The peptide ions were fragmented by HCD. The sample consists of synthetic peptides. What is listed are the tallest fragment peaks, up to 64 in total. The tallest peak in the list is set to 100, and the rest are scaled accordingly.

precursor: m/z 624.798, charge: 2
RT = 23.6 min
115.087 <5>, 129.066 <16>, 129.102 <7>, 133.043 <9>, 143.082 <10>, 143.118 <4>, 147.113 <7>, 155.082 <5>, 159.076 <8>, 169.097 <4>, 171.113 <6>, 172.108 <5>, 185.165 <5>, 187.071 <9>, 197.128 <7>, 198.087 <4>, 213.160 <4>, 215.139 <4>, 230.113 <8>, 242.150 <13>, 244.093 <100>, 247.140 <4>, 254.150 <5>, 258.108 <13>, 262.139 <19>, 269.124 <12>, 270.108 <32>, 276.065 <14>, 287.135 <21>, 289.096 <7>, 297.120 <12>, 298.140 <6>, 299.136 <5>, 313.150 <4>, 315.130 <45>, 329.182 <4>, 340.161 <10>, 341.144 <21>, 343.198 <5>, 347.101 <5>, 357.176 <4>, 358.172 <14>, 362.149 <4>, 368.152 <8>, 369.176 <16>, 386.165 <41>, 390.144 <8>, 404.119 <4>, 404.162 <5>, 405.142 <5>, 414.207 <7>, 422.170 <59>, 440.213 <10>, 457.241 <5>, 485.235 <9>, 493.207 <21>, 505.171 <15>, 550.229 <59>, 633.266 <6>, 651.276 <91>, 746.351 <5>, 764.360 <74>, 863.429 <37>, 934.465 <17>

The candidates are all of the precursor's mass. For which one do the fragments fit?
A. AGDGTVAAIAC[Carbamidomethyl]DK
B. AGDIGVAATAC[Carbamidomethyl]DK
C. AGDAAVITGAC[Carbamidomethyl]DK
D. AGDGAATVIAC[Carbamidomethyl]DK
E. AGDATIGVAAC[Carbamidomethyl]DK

Best fit: C

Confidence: firm, 99%
Assigned peaks: 115.087 = internal AA-CO | 129.066 = b2 | 129.102 = y1-H2O | 133.043 = imm C(cam) | 143.082 = internal AA | 143.118 = internal AV-CO | 147.113 = y1 | 159.076 = internal TG | 171.113 = internal AV | 185.165 = internal VI-CO | 187.071 = internal DA | 197.128 = internal IT-H2O | 213.160 = internal VI | 215.139 = internal IT | 230.113 = internal TGA | 242.150 = internal AAV | 244.093 = b3 | 258.108 = internal DAA | 262.139 = y2 | 276.065 = internal C[Carbamidomethyl]D | 287.135 = a4 | 289.096 = internal GAC[Carbamidomethyl] | 297.120 = b4-H2O | 315.130 = b4 | 343.198 = internal ITGA | 347.101 = internal AC[Carbamidomethyl]D | 357.176 = internal DAAV | 358.172 = a5 | 368.152 = b5-H2O | 386.165 = b5 | 390.144 = internal TGAC[Carbamidomethyl] | 404.162 = y3-H2O | 405.142 = y3-NH3 | 422.170 = y3 | 457.241 = a6 | 485.235 = b6 | 493.207 = y4 | 550.229 = y5 | 633.266 = y6-H2O | 651.276 = y6 | 746.351 = y7-H2O | 764.360 = y7 | 863.429 = y8 | 934.465 = y9